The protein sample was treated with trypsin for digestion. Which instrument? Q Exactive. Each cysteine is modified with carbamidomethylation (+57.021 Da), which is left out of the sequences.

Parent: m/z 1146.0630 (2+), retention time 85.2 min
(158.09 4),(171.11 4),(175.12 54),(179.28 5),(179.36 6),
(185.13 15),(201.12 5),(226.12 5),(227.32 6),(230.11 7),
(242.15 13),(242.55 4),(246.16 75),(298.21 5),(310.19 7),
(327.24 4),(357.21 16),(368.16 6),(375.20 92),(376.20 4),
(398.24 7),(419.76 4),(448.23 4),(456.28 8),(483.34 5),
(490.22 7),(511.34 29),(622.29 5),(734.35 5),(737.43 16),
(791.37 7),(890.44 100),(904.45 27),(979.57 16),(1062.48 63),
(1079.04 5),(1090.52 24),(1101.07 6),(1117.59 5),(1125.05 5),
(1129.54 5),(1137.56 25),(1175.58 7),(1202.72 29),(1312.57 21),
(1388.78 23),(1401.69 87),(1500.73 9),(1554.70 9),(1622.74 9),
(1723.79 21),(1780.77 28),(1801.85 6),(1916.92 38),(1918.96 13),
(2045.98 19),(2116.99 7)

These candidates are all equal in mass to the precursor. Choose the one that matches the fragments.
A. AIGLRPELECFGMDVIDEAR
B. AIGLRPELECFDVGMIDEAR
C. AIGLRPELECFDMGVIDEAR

The answer is B. The number of matched b and y ions is 15 for A, 20 for B and 17 for C.

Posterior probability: 99%
Fragment assignments:
* 158.09 = y1-NH3
* 171.11 = internal IG
* 175.12 = y1
* 185.13 = b2
* 242.15 = b3
* 246.16 = y2
* 375.20 = y3
* 483.34 = a5
* 490.22 = y4
* 511.34 = b5
* 734.35 = y6
* 737.43 = b7
* 791.37 = y7
* 890.44 = y8
* 979.57 = b9
* 1137.56 = prec-NH3(2+)
* 1312.57 = y11
* 1401.69 = b12
* 1500.73 = b13
* 1554.70 = y13
* 1780.77 = y15
* 1916.92 = b17
* 2045.98 = b18
* 2116.99 = b19